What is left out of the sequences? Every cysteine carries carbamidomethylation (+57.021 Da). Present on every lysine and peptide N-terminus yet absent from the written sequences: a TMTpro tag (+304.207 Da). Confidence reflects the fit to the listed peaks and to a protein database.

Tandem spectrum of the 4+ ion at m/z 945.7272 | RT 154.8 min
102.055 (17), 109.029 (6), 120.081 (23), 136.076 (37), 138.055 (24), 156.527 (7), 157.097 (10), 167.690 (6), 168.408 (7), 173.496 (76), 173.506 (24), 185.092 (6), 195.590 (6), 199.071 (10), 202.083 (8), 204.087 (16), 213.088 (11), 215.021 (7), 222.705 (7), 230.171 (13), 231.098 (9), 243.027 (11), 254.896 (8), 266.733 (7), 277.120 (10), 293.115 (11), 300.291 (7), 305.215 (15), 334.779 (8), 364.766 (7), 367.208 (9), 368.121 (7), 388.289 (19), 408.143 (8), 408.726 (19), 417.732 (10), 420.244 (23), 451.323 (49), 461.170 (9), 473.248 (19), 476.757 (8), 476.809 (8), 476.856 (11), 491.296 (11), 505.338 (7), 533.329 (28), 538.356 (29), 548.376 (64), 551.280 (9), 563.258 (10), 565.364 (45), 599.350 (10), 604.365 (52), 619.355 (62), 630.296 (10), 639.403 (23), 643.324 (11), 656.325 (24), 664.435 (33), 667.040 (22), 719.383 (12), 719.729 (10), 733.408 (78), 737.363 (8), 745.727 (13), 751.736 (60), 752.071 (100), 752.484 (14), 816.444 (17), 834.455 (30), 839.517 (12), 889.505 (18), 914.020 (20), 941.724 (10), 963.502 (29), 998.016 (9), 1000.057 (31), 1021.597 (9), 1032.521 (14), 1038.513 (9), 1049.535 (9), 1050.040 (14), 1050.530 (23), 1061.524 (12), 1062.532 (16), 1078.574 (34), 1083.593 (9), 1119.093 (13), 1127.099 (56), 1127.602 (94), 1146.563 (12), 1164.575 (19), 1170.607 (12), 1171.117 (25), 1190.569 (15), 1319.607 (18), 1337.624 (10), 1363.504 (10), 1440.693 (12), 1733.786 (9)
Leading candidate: DIAETESNFESPPGNNEEKDESLTSK
How sure: high
Modifications: only the fixed ones
Theoretical neutral mass: 3778.8843 Da
Precursor error: -1.2 ppm
Share of listed intensity explained: 47%
Bond coverage: 17 of 25
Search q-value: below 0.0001
Order taken from the database: F9-E10, P13-K19, D20-E21
Labelled peaks: 451.32 is y1, 538.36 is y2, 639.40 is y3, 752.48 is y4, 839.52 is y5, 1083.59 is y7, 1078.57 is y14++, 719.38 is y14+++, 1127.10 is y15++, 751.74 is y15+++, 1170.61 is y16++, 420.24 is b1, 533.33 is b2, 604.37 is b3, 733.41 is b4, 834.46 is b5, 963.50 is b6, 1050.53 is b7, 1164.58 is b8, 1440.69 is b10, 816.44 is b5-H2O, 1032.52 is b7-H2O, 1146.56 is b8-H2O, 505.34 is a2, 102.06 is immonium E, 120.08 is immonium F, 305.22 is intact tag, 752.07 is y15+++ isotope, 1127.60 is y15++ isotope, 1171.12 is y16++ isotope
Likely co-fragmented peptide: WQPDTEEEYEDSSGNVVNK, charge 3, m/z 945.46; its peaks: 565.36 is y2, 619.36 is b2, 664.44 is y3, 1021.60 is y7, 1061.52 is b6, 1190.57 is b7, 1319.61 is b8

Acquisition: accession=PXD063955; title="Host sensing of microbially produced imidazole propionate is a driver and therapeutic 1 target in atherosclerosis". Biological source: Mus musculus. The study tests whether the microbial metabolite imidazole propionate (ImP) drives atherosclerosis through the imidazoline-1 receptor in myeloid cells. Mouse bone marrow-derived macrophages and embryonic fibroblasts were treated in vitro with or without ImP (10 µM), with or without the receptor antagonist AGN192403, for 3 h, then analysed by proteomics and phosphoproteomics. The proteins had been digested by trypsin. MS instrument: Orbitrap Fusion | fragmentation: HCD.